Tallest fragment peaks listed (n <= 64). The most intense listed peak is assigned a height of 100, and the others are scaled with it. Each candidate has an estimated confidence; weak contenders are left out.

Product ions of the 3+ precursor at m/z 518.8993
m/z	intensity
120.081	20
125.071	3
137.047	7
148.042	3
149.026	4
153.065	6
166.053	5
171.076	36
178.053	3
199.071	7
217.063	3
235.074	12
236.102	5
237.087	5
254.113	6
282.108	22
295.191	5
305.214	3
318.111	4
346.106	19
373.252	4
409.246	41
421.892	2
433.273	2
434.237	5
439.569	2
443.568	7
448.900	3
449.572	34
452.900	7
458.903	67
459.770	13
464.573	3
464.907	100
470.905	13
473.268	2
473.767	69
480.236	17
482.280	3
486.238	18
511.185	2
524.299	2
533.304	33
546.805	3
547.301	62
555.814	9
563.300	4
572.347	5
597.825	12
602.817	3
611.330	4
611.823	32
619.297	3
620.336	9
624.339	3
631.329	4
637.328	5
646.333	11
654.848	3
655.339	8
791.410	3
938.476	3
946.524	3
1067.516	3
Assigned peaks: 166.053 y1; 433.273 b1; 295.191 b2²⁺; 409.246 b4²⁺; 946.524 b5; 473.767 b5²⁺; 547.301 b6²⁺; 611.823 b7²⁺; 148.042 y1-H2O; 235.074 y2-H3PO4; 511.185 y4-H3PO4; 572.347 b2-NH3; 602.817 b7-H2O²⁺; 646.333 b8-H3PO4²⁺; 486.238 parent-H3PO4³⁺; 120.081 imm(F); 305.214 intact tag
Call: [TMTpro]-QRIDEFES[Phospho]M[Oxidation]
Certainty: near certain
Competing matches: none found
Mods: a TMTpro tag on the N-terminus, phosphorylation on S8 and oxidation on M9; Calculated mass: 1553.6758 Da; Explained intensity: 36%; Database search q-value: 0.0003

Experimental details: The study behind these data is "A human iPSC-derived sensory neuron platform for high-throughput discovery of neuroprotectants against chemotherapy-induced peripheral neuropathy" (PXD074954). The origin of the sample is Homo sapiens. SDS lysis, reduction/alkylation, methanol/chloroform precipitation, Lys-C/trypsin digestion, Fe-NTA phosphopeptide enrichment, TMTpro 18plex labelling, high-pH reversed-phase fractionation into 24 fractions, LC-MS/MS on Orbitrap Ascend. Conditions of this sample: run type: fraction series; extract: Fe-NTA phosphopeptide enrichment; fraction: 7. Enzyme used for proteolysis: trypsin. The fragmentation method was HCD, and the measurements were made on Orbitrap Ascend.